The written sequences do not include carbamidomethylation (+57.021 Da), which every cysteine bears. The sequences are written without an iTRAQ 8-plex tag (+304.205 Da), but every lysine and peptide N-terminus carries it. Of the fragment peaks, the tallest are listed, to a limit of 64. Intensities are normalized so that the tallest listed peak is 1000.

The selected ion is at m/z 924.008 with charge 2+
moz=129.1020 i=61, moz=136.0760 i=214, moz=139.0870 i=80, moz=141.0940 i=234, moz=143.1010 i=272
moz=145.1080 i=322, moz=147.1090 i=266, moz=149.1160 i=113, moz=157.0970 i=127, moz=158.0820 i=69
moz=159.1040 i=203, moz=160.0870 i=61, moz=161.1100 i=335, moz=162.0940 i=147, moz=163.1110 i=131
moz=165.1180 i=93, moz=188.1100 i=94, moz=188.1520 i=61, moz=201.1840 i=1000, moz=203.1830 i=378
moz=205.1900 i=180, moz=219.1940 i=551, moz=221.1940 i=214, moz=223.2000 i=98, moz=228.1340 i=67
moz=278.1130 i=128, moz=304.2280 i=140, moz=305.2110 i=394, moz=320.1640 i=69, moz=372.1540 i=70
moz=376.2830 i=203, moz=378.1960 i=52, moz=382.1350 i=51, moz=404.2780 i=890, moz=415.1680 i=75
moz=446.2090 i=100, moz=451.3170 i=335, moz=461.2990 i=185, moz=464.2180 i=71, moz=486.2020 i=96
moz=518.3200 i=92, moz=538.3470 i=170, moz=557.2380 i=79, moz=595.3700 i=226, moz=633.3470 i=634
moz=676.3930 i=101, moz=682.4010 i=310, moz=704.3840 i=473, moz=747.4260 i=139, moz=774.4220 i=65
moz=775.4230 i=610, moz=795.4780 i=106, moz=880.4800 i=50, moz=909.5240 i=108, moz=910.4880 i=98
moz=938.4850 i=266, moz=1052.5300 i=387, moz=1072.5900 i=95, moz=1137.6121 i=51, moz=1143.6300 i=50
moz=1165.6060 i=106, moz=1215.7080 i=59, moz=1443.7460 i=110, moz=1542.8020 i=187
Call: VGGDAAYNLSGSK [99%]
PTMs: only the fixed ones
Monoisotopic mass: 1846.0046 Da
Explained intensity: 51%
From protein: Uncharacterized protein (PHATRDRAFT_50236, B7GDE6)
Location: 136-148
Organism: Phaeodactylum tricornutum
Observed mass: 1846.001 Da
Fragment ions:
m/z 451.3170: y1
m/z 538.3470: y2
m/z 595.3700: y3
m/z 682.4010: y4
m/z 795.4780: y5
m/z 909.5240: y6
m/z 1072.5900: y7
m/z 1143.6300: y8
m/z 1443.7460: y12
m/z 404.2780: b1
m/z 461.2990: b2
m/z 518.3200: b3
m/z 633.3470: b4
m/z 704.3840: b5
m/z 775.4230: b6
m/z 938.4850: b7
m/z 1052.5300: b8
m/z 1165.6060: b9
m/z 376.2830: a1
m/z 676.3930: a5
m/z 747.4260: a6
m/z 910.4880: a7
m/z 1137.6121: a9
m/z 228.1340: int(NL)
m/z 278.1130: int(YN)
m/z 136.0760: immonium Y
m/z 305.2110: whole tag

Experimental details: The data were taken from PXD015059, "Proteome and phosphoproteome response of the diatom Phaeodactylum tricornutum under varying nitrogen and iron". Sampled organism(s): Phaeodactylum tricornutum. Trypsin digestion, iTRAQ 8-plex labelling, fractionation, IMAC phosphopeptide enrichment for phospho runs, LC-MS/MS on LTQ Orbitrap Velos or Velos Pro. Sample details: material: cells. Proteins were digested with trypsin. Mass spectrometer: LTQ Orbitrap Velos.